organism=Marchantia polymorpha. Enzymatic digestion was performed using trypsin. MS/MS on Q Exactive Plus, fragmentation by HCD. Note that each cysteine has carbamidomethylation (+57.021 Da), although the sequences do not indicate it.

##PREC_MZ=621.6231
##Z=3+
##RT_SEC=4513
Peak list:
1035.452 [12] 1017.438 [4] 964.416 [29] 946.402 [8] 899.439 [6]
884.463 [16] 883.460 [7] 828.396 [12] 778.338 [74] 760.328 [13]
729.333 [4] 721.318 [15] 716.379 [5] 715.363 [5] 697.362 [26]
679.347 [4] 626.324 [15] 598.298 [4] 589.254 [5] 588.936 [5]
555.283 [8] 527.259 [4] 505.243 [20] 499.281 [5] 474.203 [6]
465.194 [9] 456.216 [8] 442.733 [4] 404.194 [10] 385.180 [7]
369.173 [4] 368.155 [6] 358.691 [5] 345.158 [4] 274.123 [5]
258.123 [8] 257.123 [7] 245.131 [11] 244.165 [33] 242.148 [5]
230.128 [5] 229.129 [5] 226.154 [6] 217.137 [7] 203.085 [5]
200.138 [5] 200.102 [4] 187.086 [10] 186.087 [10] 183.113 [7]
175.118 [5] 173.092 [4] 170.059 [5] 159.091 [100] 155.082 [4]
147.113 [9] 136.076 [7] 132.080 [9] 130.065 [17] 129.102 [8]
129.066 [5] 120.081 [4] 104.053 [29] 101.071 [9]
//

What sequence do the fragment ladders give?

From precursor m/z 621.6231 and charge 3+, the neutral mass comes to 1861.847 Da.

y ladder from the C-terminus, baseline water + proton = 19.018:
y1 147.113: +128.095 = K
y2 244.165: +97.052 = P
y3 404.194: +160.029 = C(+57.02)
y4 505.243: +101.049 = T
y6 721.318: +216.075 = a mass that would fit D + T, or E + S
y7 778.338: +57.020 = G
y8 964.416: +186.078 = W
y9 1035.452: +71.036 = A
Going from the last y ion to the whole peptide (MH+): 827.40 = a gap that this step does not resolve

Starting from a proton (1.007), the b series reads from the N-terminus:
b? 129.066: +128.059 = a mass that would fit Q, or A + G
b? 186.087: +57.021 = G
b? 257.123: +71.036 = A
b? 385.180: +128.057 = Q
b? 456.216: +71.036 = A
b? 555.283: +99.067 = V
b? 626.324: +71.041 = A
b? 697.362: +71.038 = A
b? 828.396: +131.034 = M
b? 899.439: +71.043 = A

From these steps alone: [gap 128.059]GAQAVAAMAWG[gap 216.075]TCPK.

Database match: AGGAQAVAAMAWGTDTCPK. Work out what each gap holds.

Gap 128.059 -> AG (128.059)
Gap 216.075 -> TD (216.075)
Calculated mass 1861.845 Da; observed 1861.847 Da.

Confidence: 0.99
Peak assignments:
101.071  a2
104.053  immonium M
129.066  b2
129.102  y1-H2O
147.113  y1
159.091  immonium W
186.087  b3
200.102  int AQ
203.085  int AM
226.154  y2-H2O
229.129  a4
230.128  int AW-CO
242.148  int AVA
244.165  y2
257.123  b4
258.123  int AW
274.123  int AAM
345.158  int AAMA
368.155  b5-NH3
385.180  b5
404.194  y3
456.216  b6
474.203  y8-NH3++
505.243  y4
555.283  b7
626.324  b8
679.347  b9-H2O
697.362  b9
721.318  y6
760.328  y7-H2O
778.338  y7
828.396  b10
899.439  b11
946.402  y8-H2O
964.416  y8
1017.438  y9-H2O
1035.452  y9